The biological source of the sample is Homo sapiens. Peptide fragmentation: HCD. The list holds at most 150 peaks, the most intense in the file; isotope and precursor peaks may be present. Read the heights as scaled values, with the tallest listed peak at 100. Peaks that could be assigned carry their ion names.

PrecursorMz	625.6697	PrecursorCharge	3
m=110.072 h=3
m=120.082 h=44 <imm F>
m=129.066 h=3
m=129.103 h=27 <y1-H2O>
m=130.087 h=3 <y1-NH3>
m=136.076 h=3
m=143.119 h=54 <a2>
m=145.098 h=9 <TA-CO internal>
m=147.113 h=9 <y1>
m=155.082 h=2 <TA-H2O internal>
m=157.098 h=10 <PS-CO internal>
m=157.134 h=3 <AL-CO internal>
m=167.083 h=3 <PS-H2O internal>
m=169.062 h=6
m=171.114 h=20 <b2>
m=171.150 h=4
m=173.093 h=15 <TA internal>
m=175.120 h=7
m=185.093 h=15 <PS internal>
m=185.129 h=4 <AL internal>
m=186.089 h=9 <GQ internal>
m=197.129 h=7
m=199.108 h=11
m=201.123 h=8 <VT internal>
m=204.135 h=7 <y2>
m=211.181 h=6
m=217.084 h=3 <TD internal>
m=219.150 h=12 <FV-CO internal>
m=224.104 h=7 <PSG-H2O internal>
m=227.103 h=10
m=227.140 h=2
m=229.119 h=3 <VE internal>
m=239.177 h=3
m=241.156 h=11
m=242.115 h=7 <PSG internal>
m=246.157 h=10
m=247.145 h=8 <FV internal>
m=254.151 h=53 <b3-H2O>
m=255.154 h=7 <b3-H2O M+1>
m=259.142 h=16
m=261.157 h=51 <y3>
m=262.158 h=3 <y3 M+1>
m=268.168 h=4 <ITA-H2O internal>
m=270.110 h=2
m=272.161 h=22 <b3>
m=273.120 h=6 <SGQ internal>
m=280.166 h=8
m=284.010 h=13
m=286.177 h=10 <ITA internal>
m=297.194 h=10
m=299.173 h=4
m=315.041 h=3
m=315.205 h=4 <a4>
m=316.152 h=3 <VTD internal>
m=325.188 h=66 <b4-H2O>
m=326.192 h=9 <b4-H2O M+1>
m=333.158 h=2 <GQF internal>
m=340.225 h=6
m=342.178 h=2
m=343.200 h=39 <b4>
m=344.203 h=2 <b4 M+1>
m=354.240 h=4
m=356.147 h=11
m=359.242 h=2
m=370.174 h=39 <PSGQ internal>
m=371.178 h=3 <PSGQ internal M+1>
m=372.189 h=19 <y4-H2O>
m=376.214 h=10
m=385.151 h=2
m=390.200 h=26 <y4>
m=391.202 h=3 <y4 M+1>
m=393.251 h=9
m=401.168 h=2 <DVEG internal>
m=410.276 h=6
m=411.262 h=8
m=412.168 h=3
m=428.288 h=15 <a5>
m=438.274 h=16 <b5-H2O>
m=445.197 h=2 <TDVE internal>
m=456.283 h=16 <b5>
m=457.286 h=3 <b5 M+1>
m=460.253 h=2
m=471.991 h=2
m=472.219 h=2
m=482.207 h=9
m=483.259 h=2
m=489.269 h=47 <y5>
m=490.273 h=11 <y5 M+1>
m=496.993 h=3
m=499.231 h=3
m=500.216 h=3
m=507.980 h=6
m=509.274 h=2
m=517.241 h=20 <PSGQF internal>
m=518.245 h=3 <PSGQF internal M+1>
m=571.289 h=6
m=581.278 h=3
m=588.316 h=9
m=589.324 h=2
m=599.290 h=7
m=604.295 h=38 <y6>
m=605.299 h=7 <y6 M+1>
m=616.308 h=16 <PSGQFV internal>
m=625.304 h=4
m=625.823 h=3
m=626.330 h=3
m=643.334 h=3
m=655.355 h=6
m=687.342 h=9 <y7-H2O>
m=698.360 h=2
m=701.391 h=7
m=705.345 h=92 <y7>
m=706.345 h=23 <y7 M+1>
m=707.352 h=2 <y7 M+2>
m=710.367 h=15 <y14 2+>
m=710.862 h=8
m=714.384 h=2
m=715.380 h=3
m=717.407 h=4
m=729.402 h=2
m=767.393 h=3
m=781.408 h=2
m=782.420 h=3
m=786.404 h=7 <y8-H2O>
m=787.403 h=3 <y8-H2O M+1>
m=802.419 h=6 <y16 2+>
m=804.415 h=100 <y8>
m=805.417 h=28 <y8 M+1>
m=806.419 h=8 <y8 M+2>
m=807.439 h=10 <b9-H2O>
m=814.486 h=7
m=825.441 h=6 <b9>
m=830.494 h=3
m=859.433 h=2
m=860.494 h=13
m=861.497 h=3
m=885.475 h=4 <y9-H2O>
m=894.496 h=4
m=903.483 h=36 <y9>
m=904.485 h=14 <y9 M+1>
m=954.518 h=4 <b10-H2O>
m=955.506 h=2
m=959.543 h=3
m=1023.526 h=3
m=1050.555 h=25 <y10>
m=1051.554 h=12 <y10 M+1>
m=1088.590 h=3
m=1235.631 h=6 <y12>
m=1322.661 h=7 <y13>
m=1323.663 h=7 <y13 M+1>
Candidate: GITALPSGQFVVTDVEGGK, 0.99
Formula: C83H135N21O28
Theoretical neutral mass: 1873.9785 Da
Mass error: +4.6 ppm
Share of listed intensity explained: 78%
Cleavages seen: 16 of 18
Organism: Homo sapiens
Precursor neutral mass: 1873.987 Da
Residues the ladder does not order: G1-I2, G8-Q9